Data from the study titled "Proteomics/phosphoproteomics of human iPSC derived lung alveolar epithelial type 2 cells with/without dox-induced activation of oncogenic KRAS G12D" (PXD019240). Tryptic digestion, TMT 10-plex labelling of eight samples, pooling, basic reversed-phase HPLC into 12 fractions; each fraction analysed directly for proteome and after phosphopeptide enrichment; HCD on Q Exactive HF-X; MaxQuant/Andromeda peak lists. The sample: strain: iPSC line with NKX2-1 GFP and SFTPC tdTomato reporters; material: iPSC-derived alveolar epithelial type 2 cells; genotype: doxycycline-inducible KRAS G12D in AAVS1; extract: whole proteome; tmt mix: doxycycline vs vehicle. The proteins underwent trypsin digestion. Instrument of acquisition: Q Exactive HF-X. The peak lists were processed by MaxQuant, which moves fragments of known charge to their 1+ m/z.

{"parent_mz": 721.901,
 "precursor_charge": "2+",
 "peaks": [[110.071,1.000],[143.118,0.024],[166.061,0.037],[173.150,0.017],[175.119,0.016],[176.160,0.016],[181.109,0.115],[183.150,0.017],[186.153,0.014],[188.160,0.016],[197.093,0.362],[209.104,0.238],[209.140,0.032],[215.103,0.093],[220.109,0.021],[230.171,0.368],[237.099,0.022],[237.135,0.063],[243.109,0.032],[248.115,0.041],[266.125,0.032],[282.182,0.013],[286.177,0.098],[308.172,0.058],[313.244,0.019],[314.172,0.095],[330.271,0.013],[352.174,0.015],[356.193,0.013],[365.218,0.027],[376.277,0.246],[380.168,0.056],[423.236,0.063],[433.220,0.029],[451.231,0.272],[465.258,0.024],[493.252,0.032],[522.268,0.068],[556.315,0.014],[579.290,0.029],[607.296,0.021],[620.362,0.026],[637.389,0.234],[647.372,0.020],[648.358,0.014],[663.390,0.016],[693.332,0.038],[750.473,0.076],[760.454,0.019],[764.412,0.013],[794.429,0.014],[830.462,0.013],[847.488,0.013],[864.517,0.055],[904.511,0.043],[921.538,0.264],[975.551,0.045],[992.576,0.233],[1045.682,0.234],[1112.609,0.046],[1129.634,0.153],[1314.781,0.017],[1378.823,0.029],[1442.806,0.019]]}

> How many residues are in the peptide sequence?
11 residues in total.

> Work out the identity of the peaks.
376.28 y1 +K[TMT6plex] | 637.39 y3 +NF | 750.47 y4 +I | 864.52 y5 +N | 921.54 y6 +G | 992.58 y7 +A | 1129.63 y8 +H | 215.10 b2 +[Acetyl]-TA | 314.17 b3 +V | 451.23 b4 +H | 522.27 b5 +A | 579.29 b6 +G | 693.33 b7 +N | 620.36 y3-NH3 | 847.49 y5-NH3 | 904.51 y6-NH3 | 975.55 y7-NH3 | 1112.61 y8-NH3 | 197.09 b2-H2O | 433.22 b4-H2O | 286.18 a3 | 423.24 a4 | 1442.81 precursor | 181.11 internal HA-CO | 209.10 internal HA | 209.14 internal VH-CO | 237.14 internal VH | 243.11 internal AGN | 266.13 internal HAG | 308.17 internal AVH | 356.19 internal AGNI | 380.17 internal HAGN | 110.07 Imm-H | 230.17 intact tag

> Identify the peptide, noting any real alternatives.
[Acetyl]-TAVHAGNINFK[TMT6plex] (99%)

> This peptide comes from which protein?
Catenin alpha-1 (CTNNA1, P35221), residues 2 to 12.

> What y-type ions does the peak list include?
y1, y3, y4, y5, y6, y7 and y8.

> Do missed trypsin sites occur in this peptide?
Missed cleavages: none.

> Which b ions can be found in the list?
b2, b3, b4, b5, b6 and b7.